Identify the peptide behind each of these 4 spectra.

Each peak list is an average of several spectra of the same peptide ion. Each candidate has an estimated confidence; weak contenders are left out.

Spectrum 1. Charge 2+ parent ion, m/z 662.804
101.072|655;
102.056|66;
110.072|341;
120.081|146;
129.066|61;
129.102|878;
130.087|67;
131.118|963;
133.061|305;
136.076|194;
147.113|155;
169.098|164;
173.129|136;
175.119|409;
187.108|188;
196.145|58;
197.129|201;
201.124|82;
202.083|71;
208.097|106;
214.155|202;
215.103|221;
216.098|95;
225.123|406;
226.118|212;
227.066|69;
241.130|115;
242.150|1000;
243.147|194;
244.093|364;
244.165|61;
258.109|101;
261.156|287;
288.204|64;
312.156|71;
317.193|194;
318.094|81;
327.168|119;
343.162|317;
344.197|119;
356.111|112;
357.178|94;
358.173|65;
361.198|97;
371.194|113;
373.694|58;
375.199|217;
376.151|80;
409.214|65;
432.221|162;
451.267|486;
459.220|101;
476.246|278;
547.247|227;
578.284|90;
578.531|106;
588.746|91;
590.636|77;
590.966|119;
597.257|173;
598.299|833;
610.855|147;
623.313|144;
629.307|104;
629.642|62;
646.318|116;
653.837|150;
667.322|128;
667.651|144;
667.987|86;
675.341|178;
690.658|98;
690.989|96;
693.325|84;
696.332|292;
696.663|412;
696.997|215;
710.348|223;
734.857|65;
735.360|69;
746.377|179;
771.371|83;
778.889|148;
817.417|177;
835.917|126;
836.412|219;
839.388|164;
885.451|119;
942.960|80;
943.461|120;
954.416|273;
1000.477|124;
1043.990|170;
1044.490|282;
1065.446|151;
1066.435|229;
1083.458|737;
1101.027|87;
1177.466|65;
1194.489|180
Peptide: LQEDESFTNKN
P(correct): 0.99
Chemical formula: C55H85N15O23 | Organism: Escherichia coli | Order taken from the database: L1-Q2
Peak identities: 133.061 (y1), 261.156 (y2), 375.199 (y3), 476.246 (y4), 623.313 (y5), 710.348 (y6), 839.388 (y7), 954.416 (y8), 1083.458 (y9), 242.150 (b2), 371.194 (b3), 243.147 (y2-H2O), 358.173 (y3-NH3), 459.220 (y4-NH3), 693.325 (y6-NH3), 1065.446 (y9-H2O), 1066.435 (y9-NH3), 1194.489 (y10-NH3), 225.123 (b2-NH3), 597.257 (b5-H2O), 214.155 (a2), 344.197 (internal TNK), 101.072 (Imm-Q), 102.056 (Imm-E), 120.081 (Imm-F)

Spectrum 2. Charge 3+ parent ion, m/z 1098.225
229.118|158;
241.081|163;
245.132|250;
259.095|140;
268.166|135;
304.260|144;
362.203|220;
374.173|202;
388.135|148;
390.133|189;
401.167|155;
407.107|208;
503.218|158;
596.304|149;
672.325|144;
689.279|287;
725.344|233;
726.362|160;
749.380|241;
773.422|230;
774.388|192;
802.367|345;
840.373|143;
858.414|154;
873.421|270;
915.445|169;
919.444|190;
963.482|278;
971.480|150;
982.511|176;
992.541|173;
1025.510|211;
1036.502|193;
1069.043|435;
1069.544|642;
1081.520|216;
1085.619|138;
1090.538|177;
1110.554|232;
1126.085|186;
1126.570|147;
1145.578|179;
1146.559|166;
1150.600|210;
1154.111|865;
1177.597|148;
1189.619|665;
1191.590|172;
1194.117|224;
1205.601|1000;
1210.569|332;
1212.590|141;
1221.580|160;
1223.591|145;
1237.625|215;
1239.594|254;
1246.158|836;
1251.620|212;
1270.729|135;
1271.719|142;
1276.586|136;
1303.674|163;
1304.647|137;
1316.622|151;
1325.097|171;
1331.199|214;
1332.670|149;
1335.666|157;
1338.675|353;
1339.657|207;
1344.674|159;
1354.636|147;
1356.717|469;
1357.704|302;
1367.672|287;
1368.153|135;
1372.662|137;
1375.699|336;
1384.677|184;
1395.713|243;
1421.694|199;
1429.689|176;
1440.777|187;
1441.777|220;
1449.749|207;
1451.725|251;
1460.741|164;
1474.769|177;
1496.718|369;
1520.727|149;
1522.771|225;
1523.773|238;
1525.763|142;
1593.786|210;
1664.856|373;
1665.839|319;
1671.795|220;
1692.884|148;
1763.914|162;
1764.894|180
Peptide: LMEEEGILAGISSGAAVAAALKLQEDESFTNK
P(correct): 0.99
Chemical formula: C142H234N36O51S | Organism: Escherichia coli | Order taken from the database: L1-M2, G10-I11, S13-A16, L23-E25, S28-F29, T30-K32
Peak identities: 362.203 (y3), 596.304 (y5), 725.344 (y6), 840.373 (y7), 1210.569 (y10), 1338.675 (y11), 1451.725 (y12), 726.362 (y12(2+)), 1522.771 (y13), 1593.786 (y14), 1664.856 (y15), 1763.914 (y16), 1025.510 (y20(2+)), 1069.043 (y21(2+)), 1154.111 (y23(2+)), 1189.619 (y24(2+)), 1246.158 (y25(2+)), 1331.199 (y27(2+)), 1395.713 (y28(2+)), 245.132 (b2), 374.173 (b3), 503.218 (b4), 689.279 (b6), 802.367 (b7), 915.445 (b8), 1145.578 (y23-NH3(2+)), 1237.625 (y25-NH3(2+)), 388.135 (internal EEE), 390.133 (internal MEE), 1069.544 (y21(2+) M+1), 1339.657 (y11 M+1), 1523.773 (y13 M+1), 1665.839 (y15 M+1), 1764.894 (y16 M+1)

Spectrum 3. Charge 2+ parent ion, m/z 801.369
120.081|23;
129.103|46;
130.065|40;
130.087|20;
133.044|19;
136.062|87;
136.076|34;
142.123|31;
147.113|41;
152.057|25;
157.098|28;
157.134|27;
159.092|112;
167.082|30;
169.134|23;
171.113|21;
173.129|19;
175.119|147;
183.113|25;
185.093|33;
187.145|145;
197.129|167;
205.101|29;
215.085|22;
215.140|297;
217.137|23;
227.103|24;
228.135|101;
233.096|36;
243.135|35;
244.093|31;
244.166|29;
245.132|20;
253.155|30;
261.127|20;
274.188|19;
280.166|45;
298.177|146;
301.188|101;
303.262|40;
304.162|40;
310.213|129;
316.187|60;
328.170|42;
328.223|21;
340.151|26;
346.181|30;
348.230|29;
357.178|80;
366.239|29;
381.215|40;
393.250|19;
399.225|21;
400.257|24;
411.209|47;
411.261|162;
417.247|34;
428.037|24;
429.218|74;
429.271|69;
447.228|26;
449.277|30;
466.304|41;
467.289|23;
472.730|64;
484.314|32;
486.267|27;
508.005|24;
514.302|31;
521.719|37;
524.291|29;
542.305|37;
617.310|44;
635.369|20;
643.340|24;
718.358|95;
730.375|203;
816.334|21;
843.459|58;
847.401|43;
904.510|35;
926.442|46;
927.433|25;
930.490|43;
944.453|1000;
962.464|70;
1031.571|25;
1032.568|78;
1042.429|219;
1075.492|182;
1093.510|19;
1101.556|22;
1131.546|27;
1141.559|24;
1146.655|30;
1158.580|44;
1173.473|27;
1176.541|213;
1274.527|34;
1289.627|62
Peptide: LTLTMPETMS[Phospho]IER
P(correct): 0.95
Chemical formula: C64H113N16O25PS2 | Organism: Escherichia coli | Order taken from the database: L1-T2, P6-E7, T8-S10
Peak identities: 175.119 (y1), 304.162 (y2), 417.247 (y3), 816.334 (y6), 1042.429 (y8), 521.719 (y8(2+)), 1173.473 (y9), 1274.527 (y10), 215.140 (b2), 328.223 (b3), 429.271 (b4), 486.267 (y4-H3PO4), 617.310 (y5-H3PO4), 718.358 (y6-H3PO4), 847.401 (y7-H3PO4), 944.453 (y8-H3PO4), 472.730 (y8-H3PO4(2+)), 1075.492 (y9-H3PO4), 1176.541 (y10-H3PO4), 1289.627 (y11-H3PO4), 197.129 (b2-H2O), 310.213 (b3-H2O), 411.261 (b4-H2O), 542.305 (b5-H2O), 187.145 (a2), 205.101 (internal TM-CO), 215.085 (internal TM-H2O), 227.103 (internal PE), 233.096 (internal TM), 243.135 (internal IE), 298.177 (internal TLT-H2O), 316.187 (internal TLT), 328.170 (internal LTM-H2O), 346.181 (internal LTM), 447.228 (internal TLTM)

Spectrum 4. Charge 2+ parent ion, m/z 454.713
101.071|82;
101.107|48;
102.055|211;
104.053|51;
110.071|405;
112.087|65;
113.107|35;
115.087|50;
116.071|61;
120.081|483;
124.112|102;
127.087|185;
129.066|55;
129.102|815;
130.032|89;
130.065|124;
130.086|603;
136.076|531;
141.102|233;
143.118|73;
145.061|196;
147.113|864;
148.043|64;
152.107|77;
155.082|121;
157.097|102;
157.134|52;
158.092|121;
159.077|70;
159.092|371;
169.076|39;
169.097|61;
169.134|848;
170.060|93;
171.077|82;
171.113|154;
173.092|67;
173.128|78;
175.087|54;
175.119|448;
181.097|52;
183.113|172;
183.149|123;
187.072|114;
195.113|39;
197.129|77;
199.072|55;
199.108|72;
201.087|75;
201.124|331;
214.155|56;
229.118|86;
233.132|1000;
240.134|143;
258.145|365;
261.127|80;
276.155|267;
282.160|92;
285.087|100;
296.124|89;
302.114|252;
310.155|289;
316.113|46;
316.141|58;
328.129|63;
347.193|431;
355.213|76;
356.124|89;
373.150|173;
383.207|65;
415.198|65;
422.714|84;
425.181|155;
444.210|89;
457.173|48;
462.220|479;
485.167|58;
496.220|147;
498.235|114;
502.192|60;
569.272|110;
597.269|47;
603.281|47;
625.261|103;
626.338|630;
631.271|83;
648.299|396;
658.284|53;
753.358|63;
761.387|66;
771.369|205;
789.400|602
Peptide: M[Oxidation]IWDAEK
P(correct): 0.99
Chemical formula: C40H61N9O13S | Organism: Escherichia coli | Order taken from the database: none
Peak identities: 147.113 (y1), 276.155 (y2), 347.193 (y3), 462.220 (y4), 648.299 (y5), 761.387 (y6), 261.127 (b2), 129.102 (y1-H2O), 130.086 (y1-NH3), 258.145 (y2-H2O), 444.210 (y4-H2O), 631.271 (y5-NH3), 316.141 (y5-NH3(2+)), 197.129 (b2-CH4SO), 383.207 (b3-CH4SO), 498.235 (b4-CH4SO), 569.272 (b5-CH4SO), 233.132 (a2), 422.714 (precursor-CH4SO(2+)), 316.113 (internal DAE), 373.150 (internal WDA), 415.198 (internal IWD), 502.192 (internal WDAE), 101.107 (Imm-K), 102.055 (Imm-E), 104.053 (Imm-M), 159.092 (Imm-W)

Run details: Sample species: Escherichia coli. Peptides were fragmented with HCD.